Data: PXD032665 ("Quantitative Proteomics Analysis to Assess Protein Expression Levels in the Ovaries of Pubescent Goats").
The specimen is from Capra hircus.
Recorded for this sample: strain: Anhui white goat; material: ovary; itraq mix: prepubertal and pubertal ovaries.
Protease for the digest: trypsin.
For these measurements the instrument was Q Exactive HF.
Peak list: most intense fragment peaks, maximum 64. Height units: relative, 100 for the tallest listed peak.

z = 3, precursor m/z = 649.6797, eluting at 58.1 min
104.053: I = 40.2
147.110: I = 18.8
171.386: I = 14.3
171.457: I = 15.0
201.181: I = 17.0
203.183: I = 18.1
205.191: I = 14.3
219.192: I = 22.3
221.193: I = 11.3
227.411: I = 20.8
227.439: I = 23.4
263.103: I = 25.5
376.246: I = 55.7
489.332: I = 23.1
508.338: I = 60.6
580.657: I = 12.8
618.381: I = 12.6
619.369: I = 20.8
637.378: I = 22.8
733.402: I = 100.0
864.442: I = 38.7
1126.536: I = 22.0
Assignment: (+304.21)-ALEDMFDALEGK(+304.21) [99%]
Precursor mass error: -5.5 ppm; Explained intensity: 69%; Cleavages seen: 8 of 11; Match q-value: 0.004; Protein match: Carnitine O-palmitoyltransferase 2, mitochondrial (CPT2, A0A452EJ15); Neutral mass: 1946.017 Da
Labelled peaks: 104.053 -> M immonium, 263.103 -> int(FD), 376.246 -> b(1), 489.332 -> b(2), 508.338 -> y(2), 618.381 -> b(3), 619.369 -> y(3)-H2O, 637.378 -> y(3), 733.402 -> b(4), 864.442 -> b(5), 1126.536 -> b(7)